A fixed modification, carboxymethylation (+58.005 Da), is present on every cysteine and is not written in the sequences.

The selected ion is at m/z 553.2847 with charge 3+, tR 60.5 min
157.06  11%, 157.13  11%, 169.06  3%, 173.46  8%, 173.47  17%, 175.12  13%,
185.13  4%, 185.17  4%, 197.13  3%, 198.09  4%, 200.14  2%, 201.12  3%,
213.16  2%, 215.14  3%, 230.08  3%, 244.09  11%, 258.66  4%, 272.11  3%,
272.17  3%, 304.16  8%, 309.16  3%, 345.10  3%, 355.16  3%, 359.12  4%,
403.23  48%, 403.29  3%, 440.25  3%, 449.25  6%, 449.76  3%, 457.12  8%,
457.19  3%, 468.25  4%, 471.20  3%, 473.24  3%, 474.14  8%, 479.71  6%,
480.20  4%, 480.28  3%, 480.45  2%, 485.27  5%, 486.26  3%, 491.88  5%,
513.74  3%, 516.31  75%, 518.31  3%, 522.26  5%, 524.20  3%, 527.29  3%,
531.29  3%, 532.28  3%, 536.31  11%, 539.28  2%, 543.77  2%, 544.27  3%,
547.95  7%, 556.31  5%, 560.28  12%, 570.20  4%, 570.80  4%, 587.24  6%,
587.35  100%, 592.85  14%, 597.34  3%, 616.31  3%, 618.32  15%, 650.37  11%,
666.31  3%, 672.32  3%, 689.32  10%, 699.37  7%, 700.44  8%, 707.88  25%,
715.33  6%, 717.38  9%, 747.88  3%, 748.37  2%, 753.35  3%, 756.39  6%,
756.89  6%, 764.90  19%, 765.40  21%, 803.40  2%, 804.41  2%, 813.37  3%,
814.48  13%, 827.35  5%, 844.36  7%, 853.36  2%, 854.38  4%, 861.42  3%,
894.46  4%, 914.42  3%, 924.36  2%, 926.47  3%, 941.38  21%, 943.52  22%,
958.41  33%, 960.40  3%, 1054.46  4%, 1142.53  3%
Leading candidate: no peptide assigned

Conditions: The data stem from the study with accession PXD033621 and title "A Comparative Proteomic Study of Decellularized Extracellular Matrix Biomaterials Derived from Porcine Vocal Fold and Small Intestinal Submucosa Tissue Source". Derived from Sus scrofa. Conditions of this sample: material: vocal fold; treatment: decellularized. Proteins were subjected to digestion with trypsin. Mass spectrometer used: Orbitrap Fusion.